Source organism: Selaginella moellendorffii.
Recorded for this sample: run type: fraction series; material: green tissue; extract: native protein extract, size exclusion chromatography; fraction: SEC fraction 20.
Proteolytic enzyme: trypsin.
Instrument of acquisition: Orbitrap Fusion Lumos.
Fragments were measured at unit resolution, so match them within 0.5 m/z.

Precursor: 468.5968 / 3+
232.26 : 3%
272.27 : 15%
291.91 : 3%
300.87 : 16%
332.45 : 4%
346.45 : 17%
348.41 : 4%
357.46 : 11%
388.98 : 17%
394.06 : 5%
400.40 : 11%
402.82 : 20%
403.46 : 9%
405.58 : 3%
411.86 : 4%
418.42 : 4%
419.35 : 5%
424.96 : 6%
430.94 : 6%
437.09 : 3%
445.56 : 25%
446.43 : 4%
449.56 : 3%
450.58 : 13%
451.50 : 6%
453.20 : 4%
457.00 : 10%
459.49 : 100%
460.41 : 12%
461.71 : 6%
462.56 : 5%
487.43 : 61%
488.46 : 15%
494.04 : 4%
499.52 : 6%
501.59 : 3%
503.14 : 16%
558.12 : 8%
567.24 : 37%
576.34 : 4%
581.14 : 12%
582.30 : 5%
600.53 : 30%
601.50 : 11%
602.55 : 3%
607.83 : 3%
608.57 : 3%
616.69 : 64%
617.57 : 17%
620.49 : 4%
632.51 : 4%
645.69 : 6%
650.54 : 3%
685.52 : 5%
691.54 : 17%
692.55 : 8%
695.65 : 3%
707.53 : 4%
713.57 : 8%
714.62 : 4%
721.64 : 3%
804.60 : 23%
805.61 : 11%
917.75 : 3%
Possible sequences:
1. GGGPTHLAILSQPR, probability 99%
Elemental formula: C61H102N20O18; Calculated mass: 1402.7681 Da; Mass error: +0.3 ppm; Explained intensity: 70%; Bonds covered: 9 of 13; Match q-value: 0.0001; Observed mass: 1402.769 Da; Residues the ladder does not order: P4-H6, P13-R14
Peak assignments: 272.27 (y2) | 400.40 (y3) | 487.43 (y4) | 600.53 (y5) | 300.87 (y5(2+)) | 713.57 (y6) | 357.46 (y6(2+)) | 449.56 (y8(2+)) | 616.69 (y11(2+)) | 645.69 (y12(2+)) | 620.49 (b7) | 691.54 (b8) | 346.45 (b8(2+)) | 804.60 (b9) | 402.82 (b9(2+)) | 917.75 (b10) | 459.49 (b10(2+)) | 503.14 (b11(2+)) | 567.24 (b12(2+)) | 695.65 (y6-H2O) | 450.58 (b10-H2O(2+)) | 558.12 (b12-H2O(2+)) | 488.46 (y4 13C) | 601.50 (y5 13C) | 692.55 (b8 13C) | 714.62 (y6 13C) | 805.61 (b9 13C)